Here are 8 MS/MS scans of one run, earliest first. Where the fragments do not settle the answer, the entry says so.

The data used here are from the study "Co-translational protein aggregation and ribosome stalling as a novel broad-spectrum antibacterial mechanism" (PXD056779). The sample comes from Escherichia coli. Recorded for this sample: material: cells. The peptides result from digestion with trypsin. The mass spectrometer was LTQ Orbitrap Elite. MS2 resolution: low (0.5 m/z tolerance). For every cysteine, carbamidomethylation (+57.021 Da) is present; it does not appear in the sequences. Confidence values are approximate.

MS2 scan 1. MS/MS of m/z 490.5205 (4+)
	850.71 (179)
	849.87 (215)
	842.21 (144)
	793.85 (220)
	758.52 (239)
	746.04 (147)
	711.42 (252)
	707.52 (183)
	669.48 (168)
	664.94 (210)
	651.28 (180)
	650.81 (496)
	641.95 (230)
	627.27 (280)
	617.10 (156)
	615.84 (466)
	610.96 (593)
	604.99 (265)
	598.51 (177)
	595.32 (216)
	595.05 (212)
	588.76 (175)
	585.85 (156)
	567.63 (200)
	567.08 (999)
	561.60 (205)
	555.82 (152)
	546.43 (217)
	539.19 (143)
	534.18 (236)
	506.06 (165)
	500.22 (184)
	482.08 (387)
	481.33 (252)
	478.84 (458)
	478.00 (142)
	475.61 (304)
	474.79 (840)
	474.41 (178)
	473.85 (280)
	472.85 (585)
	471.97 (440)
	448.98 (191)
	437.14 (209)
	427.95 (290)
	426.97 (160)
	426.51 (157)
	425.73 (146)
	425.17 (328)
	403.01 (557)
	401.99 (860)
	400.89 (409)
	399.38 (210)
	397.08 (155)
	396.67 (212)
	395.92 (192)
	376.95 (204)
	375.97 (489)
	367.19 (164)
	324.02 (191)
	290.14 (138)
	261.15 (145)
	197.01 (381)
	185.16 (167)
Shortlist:
* LM(+15.99)HIHENRPGVLTALNK - outside chance, 25%
Annotation: b15+++ or y15+++ at 567.08 | b11++ at 650.81 | b12+++ at 471.97 | y7+ at 758.52 | y5+ at 546.43 | b15++ or y15++ at 849.87 | b12++ at 707.52 | y2+ or b2+ at 261.15

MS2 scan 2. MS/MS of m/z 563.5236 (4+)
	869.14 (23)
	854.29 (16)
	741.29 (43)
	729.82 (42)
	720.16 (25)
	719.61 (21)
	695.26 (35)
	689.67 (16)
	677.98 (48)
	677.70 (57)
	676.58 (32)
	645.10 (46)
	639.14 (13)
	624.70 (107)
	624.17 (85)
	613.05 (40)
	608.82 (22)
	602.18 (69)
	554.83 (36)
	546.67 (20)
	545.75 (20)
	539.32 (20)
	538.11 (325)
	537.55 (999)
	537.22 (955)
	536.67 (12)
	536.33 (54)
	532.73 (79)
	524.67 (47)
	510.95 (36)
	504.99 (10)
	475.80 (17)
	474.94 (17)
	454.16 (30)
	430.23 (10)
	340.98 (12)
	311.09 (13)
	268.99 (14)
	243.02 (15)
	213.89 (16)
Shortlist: no peptide assigned

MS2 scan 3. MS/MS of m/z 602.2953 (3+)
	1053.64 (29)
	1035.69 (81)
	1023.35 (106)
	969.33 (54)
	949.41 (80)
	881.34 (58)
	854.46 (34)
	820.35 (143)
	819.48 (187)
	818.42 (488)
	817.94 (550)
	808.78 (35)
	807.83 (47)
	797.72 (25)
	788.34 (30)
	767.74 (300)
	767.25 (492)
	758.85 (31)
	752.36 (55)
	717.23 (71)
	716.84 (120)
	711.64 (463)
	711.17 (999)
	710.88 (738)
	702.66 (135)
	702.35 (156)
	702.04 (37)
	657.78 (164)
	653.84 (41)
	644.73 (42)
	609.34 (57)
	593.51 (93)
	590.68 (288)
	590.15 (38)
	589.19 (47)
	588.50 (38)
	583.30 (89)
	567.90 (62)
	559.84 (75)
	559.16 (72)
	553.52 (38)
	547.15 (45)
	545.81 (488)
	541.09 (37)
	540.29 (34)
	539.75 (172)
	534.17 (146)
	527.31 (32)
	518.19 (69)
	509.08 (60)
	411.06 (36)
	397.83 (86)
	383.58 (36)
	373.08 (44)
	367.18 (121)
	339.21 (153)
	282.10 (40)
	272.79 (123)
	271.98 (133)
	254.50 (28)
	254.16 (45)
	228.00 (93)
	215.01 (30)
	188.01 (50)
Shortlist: unassigned

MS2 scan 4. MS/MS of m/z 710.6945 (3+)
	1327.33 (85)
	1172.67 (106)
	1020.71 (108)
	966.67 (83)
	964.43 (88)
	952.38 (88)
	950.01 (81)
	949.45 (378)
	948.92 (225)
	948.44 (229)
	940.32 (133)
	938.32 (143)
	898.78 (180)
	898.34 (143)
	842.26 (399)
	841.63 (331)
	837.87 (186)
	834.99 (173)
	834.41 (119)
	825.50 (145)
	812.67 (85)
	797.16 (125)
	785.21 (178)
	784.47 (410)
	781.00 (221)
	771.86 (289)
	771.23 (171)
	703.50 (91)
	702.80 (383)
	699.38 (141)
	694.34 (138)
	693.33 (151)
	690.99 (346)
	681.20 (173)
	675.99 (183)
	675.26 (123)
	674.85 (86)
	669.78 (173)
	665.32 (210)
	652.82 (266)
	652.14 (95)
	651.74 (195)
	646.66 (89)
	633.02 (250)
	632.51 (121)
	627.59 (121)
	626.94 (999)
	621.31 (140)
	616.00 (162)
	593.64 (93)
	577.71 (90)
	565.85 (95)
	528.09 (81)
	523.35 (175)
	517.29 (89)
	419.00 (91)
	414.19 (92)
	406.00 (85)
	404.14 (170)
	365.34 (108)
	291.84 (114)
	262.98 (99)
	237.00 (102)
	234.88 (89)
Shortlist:
* AYTLNYTCPTFIDKPGIR - probable, 90%
Annotation: y13++ at 784.47 | y12++ at 702.80 | y14++ at 841.63 | b13-H2O++ at 771.86 | y16++ at 948.44 | b13++ at 781.00 | y15++ at 898.34

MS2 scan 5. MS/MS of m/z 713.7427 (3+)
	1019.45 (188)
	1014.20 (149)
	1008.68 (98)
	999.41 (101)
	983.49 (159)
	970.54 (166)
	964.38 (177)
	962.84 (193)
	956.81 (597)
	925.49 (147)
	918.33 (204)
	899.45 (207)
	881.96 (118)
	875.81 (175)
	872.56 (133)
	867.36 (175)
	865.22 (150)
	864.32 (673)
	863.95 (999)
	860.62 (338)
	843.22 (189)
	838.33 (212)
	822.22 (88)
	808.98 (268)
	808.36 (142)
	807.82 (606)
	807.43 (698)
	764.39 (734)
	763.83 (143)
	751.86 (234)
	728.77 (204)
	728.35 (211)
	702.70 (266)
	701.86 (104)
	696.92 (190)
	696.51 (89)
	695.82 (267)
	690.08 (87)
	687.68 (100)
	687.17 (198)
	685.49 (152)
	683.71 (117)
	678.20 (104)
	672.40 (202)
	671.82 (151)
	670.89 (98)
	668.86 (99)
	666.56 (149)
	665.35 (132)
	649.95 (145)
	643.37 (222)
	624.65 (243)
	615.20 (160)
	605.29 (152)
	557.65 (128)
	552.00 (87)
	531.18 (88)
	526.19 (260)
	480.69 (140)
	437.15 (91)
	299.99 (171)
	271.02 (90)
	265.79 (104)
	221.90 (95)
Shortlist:
* LNNALSAIQTTVKPISEIAR - secure, 99%
Annotation: y16++ at 863.95 | y14++ at 764.39 | y15++ at 807.43 | y18++ at 956.81 | b5+ at 526.19 | y13++ at 728.35 | y17++ at 899.45 | y12++ at 671.82 | b9+ at 925.49 | y10++ at 557.65 | b13++ at 678.20

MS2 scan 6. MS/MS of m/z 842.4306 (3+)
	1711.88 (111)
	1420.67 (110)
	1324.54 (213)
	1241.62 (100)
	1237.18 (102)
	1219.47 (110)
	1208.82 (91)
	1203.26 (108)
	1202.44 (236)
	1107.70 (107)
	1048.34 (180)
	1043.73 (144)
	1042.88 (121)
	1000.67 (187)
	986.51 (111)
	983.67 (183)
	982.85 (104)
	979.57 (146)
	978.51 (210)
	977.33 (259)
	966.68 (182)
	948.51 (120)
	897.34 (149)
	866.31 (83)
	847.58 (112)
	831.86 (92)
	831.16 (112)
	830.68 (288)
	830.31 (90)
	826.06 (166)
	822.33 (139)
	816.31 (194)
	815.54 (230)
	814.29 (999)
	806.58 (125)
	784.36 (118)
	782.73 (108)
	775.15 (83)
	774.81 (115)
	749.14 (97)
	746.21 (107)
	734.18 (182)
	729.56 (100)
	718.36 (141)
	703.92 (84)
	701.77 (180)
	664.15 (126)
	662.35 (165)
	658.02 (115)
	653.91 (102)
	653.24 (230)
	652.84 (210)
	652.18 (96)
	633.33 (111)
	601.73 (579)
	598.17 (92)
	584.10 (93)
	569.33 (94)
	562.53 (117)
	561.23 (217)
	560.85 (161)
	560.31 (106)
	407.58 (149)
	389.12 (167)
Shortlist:
* FKM(+15.99)PIITFIDTPGAYPGVGAEER - secure, 99%
Annotation: y8+ at 814.29 | y12++ at 601.73 | y9+ at 977.33 | y12+ at 1202.44 | b11-H2O++ at 653.24 | y5+ at 561.23 | y10+ at 1048.34 | b11++ at 662.35 | y8++ at 407.58 | a6+ at 718.36 | b14++ at 774.81 | b5+ at 633.33 | b15+ at 1711.88 | b12+ at 1420.67 | y12+ isotope at 1203.26 | b6+ at 746.21 | b18++ at 982.85 | y13++ at 652.18 | b7-NH3+ at 830.31

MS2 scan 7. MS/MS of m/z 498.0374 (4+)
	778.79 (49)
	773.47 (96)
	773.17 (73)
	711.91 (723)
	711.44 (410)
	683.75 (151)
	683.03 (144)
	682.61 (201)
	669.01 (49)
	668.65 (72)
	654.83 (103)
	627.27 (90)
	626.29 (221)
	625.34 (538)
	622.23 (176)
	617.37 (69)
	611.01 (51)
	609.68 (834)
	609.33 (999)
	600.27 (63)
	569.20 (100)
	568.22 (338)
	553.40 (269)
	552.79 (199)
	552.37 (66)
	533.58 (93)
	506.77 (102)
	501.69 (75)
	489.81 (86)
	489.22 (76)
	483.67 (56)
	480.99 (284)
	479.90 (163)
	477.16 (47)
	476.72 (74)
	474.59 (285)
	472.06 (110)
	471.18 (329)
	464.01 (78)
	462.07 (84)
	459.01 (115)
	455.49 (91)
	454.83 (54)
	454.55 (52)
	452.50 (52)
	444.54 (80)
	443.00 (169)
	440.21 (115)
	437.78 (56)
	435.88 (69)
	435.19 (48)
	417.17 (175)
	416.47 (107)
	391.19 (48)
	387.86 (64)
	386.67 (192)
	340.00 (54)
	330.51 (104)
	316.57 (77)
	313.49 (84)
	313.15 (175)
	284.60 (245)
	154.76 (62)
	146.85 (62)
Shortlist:
* LRGDALDHLLIFGPPGLGK - secure, 99%
Annotation: b11++ at 609.33 | y7+ at 625.34 | b13++ at 711.44 | y6+ at 568.22 | y5+ at 471.18 | y6++ at 284.60 | y13++ at 682.61 | b10++ at 552.79 | y8++ at 386.67 | y7++ at 313.15 | y12+++ at 417.17 | b12++ at 683.03 | y5+ isotope at 472.06 | y6+ isotope at 569.20 | y13+++ or b12+++ at 455.49

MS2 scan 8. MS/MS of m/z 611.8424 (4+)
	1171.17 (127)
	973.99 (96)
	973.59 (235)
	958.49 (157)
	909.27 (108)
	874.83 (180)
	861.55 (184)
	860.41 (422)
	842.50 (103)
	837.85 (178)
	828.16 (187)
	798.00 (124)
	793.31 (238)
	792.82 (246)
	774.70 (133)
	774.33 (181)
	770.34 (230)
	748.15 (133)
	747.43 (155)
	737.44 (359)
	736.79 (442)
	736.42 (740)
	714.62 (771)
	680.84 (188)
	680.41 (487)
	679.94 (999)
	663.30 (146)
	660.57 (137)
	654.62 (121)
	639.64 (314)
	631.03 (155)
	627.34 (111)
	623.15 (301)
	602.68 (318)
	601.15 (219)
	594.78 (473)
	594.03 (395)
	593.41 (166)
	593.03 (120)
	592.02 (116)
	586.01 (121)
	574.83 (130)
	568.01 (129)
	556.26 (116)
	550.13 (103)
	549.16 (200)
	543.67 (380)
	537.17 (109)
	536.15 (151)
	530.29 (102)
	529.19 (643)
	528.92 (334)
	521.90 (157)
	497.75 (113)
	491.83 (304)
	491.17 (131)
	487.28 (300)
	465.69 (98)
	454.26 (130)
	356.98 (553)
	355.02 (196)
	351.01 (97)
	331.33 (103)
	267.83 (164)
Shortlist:
* KLFDDAGLILVDFKLEFGLYK - probable, 90%
Annotation: y11++ at 679.94 | y12++ at 736.42 | y13+++ at 529.19 | b8+ at 860.41 | b10++ at 543.67 | b4-NH3+ or b9++ at 487.28 | y13++ at 792.82 | b9+ at 973.59 | b8+ isotope at 861.55 | b11++ at 593.41 | b7+ at 747.43 | y15+++ at 586.01 | y5+ at 627.34 | b8-H2O+ at 842.50